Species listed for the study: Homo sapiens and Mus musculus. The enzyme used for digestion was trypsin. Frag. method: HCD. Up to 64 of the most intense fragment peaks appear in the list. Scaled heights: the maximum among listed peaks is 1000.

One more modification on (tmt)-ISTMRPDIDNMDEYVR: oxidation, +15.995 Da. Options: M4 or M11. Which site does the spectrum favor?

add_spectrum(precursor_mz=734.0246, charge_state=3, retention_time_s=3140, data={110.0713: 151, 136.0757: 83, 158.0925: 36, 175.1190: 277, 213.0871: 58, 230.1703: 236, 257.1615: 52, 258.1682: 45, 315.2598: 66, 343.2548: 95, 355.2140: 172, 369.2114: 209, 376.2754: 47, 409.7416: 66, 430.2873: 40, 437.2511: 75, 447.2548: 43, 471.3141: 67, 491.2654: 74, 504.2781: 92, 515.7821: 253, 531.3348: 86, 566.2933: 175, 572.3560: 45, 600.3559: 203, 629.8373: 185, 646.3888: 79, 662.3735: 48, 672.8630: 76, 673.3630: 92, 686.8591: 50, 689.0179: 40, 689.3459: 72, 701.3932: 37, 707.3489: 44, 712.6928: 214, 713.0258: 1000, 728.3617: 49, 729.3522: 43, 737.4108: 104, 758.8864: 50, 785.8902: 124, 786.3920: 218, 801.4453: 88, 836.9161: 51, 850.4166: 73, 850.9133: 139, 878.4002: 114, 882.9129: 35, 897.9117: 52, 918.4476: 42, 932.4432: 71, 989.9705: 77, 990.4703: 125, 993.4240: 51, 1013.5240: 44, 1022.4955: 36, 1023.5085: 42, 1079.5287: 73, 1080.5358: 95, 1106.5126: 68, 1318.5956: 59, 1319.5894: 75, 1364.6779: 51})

Position of the modification: M11. Written out: (tmt)-ISTMRPDIDNM(ox)DEYVR. What is seen for b5^2 at 409.7416, b7^2 at 515.7821 and b9^2 at 629.8373 fits M11 and does not fit M4.

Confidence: very high
Marked peaks:
imm Y 136.0757
y1-17 158.0925
y1 175.1190
tag ion 230.1703
y2-17 257.1615
a1 315.2598
b1 343.2548
b5^2 409.7416
b2 430.2873
y3 437.2511
b7^2 515.7821
b3 531.3348
y4 566.2933
b9^2 629.8373
b4 662.3735
b10^2 686.8591
prec-64^3 712.6928
b5-17 801.4453
y7-64 878.4002
y8-64 993.4240
b7-17 1013.5240
y9-64 1106.5126
y11-64 1318.5956
y11-64 M+1 1319.5894